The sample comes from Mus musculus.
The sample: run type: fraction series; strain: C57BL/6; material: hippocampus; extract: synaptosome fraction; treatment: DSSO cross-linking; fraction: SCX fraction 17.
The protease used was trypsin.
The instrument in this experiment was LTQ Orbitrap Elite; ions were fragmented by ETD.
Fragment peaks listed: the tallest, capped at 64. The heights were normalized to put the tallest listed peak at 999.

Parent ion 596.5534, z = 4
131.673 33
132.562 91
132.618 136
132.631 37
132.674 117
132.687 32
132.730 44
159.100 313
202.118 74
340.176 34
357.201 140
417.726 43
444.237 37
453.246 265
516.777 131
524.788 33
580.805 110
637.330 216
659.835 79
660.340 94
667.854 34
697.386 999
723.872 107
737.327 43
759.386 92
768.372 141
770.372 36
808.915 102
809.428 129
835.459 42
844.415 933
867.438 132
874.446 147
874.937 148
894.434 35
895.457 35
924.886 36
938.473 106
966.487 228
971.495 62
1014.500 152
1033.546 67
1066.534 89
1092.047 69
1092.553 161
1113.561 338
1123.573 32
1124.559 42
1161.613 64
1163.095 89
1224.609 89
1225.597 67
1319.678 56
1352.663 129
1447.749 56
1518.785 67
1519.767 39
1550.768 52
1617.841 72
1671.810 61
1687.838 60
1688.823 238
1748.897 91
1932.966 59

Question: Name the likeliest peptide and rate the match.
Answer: SPGPPSPMVAQGTQTPHRPSTPR
Confidence: 0.99

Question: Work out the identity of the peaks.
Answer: {"159.100": "z1", "357.201": "z3", "444.237": "z4", "697.386": "z6", "417.726": "z7++", "516.777": "z9++", "580.805": "z10++", "659.835": "z12++", "723.872": "z13++", "759.386": "z14++", "808.915": "z15++", "874.446": "z16++", "966.487": "z18++", "1092.047": "z21++", "202.118": "c2", "453.246": "c5", "637.330": "c7", "768.372": "c8", "867.438": "c9", "938.473": "c10", "1066.534": "c11", "1224.609": "c13", "1352.663": "c14", "1550.768": "c16", "1687.838": "c17", "844.415": "c17++", "1014.500": "c20++", "1113.561": "c22++", "835.459": "z7+H", "1161.613": "z10+H", "1319.678": "z12+H", "1447.749": "z13+H", "1518.785": "z14+H", "1617.841": "z15+H", "1748.897": "z16+H", "1932.966": "z18+H", "660.340": "z12++ 13C", "1092.553": "z21++ 13C"}

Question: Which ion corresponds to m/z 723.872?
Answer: At m/z 723.872 the ion is z13++, which denotes the last 13 residues (QGTQTPHRPSTPR), charge 2+.